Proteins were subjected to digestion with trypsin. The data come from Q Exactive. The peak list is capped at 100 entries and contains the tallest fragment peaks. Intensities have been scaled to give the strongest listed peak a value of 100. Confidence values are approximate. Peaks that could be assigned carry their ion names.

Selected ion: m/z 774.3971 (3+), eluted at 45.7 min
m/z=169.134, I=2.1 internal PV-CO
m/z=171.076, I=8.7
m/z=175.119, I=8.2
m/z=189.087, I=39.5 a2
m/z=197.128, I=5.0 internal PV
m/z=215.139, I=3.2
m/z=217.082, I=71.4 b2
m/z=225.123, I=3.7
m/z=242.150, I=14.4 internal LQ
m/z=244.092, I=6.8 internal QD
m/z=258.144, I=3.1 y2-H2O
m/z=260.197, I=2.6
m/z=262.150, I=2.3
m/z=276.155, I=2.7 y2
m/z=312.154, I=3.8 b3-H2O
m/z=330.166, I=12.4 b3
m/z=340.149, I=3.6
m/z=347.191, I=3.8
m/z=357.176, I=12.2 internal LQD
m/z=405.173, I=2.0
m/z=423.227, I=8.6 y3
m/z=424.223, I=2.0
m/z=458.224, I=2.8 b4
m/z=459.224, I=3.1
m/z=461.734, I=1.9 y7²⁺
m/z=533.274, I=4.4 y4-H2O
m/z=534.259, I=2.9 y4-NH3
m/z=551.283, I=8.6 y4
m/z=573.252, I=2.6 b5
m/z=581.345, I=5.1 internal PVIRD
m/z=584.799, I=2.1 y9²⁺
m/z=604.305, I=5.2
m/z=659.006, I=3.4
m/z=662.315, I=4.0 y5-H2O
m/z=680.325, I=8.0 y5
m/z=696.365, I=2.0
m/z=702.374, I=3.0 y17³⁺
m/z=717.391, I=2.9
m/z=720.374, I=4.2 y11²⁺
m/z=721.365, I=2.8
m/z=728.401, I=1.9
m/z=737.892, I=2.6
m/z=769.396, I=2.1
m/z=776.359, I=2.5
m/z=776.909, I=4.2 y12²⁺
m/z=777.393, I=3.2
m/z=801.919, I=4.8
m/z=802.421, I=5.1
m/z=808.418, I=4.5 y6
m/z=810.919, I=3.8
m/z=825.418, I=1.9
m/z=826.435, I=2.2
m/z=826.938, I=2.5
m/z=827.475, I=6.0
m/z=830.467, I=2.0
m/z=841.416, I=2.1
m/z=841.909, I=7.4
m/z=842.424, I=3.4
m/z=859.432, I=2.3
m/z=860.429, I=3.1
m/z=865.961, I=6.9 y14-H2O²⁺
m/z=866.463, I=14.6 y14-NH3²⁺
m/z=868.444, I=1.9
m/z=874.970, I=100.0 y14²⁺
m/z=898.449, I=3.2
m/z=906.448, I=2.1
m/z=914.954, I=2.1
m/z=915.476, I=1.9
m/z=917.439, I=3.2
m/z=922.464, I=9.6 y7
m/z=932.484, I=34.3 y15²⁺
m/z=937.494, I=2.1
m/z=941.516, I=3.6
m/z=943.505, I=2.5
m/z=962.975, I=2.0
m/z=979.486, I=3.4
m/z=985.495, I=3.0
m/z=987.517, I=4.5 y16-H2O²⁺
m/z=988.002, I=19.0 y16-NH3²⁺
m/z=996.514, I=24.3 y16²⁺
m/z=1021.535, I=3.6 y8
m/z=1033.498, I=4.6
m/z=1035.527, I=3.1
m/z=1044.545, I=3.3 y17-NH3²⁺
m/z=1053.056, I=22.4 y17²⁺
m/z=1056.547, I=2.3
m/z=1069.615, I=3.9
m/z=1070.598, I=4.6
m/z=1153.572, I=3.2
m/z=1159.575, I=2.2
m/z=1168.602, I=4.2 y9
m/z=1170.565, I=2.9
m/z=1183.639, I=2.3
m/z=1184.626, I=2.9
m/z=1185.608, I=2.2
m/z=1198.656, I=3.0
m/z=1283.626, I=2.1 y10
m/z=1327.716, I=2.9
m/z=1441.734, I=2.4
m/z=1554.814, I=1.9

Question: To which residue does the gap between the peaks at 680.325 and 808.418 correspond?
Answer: That is a gap of 128.093, so it matches lysine (K) (residue mass 128.095).

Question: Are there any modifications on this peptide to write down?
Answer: No, nothing to report.

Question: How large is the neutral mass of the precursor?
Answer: 2320.169 Da, i.e. (m/z − 1.00728) × 3.

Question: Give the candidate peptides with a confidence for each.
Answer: SELQDPVIRDFVNKEQFEK
Est. probability: 99%